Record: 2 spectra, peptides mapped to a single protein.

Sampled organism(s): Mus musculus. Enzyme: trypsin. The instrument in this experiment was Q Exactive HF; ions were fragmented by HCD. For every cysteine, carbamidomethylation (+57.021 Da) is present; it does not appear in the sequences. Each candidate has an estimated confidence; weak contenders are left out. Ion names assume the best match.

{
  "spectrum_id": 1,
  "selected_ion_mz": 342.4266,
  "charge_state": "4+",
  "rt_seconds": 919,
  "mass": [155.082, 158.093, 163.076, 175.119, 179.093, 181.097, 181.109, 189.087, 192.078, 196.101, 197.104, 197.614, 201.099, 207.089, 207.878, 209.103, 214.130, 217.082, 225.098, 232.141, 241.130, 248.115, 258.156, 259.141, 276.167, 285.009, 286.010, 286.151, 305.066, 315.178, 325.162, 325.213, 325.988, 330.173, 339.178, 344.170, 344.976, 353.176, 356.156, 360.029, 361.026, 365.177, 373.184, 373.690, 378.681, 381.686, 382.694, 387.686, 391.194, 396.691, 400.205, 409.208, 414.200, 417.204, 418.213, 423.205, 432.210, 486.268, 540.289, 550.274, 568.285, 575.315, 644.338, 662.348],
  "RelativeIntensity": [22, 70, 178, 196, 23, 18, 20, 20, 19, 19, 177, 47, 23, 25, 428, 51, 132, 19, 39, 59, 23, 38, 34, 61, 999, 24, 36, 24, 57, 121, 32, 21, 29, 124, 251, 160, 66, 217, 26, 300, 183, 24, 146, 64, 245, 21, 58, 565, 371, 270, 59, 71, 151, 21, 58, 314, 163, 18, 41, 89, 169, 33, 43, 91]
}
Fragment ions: [(175.119, "y1 +R"), (276.167, "y2 +T"), (391.194, "y3 +D"), (196.101, "y3²⁺"), (575.315, "y5 +AL"), (662.348, "y6 +S"), (400.205, "y7²⁺ +H"), (214.130, "b2 +GR"), (568.285, "b6"), (353.176, "b7²⁺ +H"), (396.691, "b8²⁺ +S"), (432.210, "b9²⁺ +A"), (158.093, "y1-NH3"), (258.156, "y2-H2O"), (259.141, "y2-NH3"), (373.184, "y3-H2O"), (486.268, "y4-H2O"), (644.338, "y6-H2O"), (197.104, "b2-NH3"), (325.162, "b3-H2O"), (550.274, "b6-H2O"), (344.170, "b7-H2O²⁺"), (387.686, "b8-H2O²⁺"), (315.178, "a3"), (540.289, "a6"), (155.082, "int. PG"), (181.109, "int. AH-CO"), (189.087, "int. DT-CO"), (207.089, "int. HS-H2O"), (209.103, "int. AH"), (217.082, "int. DT"), (225.098, "int. HS"), (286.151, "int. RE")]
Leading candidate: GREPGAHSALDTR
Conf.: 0.99

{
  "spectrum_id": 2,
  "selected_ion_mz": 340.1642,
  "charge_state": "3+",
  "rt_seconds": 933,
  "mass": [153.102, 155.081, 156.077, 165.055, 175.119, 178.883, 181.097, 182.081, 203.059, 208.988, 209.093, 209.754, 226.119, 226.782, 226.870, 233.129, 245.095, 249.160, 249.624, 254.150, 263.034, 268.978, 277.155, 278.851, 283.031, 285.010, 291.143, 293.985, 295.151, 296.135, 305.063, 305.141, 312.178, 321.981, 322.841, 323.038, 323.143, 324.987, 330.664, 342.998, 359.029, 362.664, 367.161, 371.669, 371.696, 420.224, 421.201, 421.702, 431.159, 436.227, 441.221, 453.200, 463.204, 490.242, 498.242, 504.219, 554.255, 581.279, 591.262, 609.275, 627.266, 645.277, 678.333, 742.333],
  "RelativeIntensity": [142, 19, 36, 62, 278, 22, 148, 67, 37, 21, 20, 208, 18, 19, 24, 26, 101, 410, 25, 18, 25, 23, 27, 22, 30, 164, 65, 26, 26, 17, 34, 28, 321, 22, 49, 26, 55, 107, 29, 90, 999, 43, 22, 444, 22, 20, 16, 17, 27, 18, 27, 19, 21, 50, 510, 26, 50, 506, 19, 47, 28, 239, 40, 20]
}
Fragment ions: [(175.119, "y1 +R"), (312.178, "y2 +H"), (441.221, "y3 +E"), (498.242, "y4 +G"), (249.624, "y4²⁺"), (645.277, "y5 +M(ox)"), (323.143, "y5²⁺"), (742.333, "y6 +P"), (371.669, "y6²⁺"), (453.200, "y7²⁺ +Y"), (277.155, "b2 +IY"), (295.151, "y2-NH3"), (581.279, "y5-CH4SO"), (627.266, "y5-H2O"), (291.143, "y5-CH4SO²⁺"), (678.333, "y6-CH4SO"), (362.664, "y6-H2O²⁺"), (421.201, "y7-CH4SO²⁺"), (249.160, "a2"), (245.095, "int. PM(ox)"), (431.159, "int. PM(ox)GE"), (421.702, "y7-CH4SO²⁺ M+1")]
Leading candidate: IYPM(ox)GEHR
Conf.: 0.99

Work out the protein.
Secretogranin-1 (Chgb, P16014).

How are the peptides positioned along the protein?
IYPMGEHR (170-177), GREPGAHSALDTR (421-433).

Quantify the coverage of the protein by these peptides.
The sequence coverage is 21 of 677 residues, equal to 3%.